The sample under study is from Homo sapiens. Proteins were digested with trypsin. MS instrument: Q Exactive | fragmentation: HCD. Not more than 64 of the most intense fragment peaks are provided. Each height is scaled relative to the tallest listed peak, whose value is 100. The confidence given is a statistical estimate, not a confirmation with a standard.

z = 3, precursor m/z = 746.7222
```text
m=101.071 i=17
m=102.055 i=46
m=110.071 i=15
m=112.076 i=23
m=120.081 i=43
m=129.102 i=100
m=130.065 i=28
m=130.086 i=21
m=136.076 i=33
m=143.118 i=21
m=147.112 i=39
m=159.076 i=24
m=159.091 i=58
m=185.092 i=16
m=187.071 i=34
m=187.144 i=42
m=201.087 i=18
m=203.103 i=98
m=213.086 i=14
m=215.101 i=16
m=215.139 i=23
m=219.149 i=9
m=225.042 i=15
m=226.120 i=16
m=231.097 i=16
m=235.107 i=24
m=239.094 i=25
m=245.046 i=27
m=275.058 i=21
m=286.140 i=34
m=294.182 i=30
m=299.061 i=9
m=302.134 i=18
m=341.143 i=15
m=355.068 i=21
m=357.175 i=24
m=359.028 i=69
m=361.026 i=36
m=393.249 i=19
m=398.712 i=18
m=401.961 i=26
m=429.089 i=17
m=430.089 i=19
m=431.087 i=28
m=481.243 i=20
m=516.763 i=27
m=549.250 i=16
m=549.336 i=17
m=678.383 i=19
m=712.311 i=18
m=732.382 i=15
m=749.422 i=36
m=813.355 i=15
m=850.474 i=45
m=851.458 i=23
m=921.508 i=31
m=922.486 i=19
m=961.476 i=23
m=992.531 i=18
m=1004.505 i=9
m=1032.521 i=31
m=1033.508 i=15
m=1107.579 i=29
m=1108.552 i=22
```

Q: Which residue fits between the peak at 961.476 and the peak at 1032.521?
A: Spacing 71.045 -> alanine (A), residue mass 71.037.

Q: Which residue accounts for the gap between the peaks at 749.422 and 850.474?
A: gap=101.052; residue=threonine (T); residue mass=101.048

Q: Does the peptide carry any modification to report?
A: Yes. Modification entry: formylation on K18.

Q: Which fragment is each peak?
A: 102.055 imm E, 120.081 imm F, 129.102 y1-H2O, 130.086 y1-NH3, 147.112 y1, 187.144 a2, 215.139 b2, 286.140 int AVD, 294.182 y2, 302.134 int TEA, 357.175 int AEK(+27.99), 393.249 y3, 481.243 b9++, 516.763 b10++, 549.336 y4, 678.383 y5, 732.382 y6-NH3, 749.422 y6, 850.474 y7, 921.508 y8, 961.476 b9, 992.531 y9, 1032.521 b10, 1107.579 y10

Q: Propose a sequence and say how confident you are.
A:
- TLKGETTTEAVDAATAEK(+27.99)VFK [fairly confident]

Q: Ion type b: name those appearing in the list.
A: b2, b9 and b10.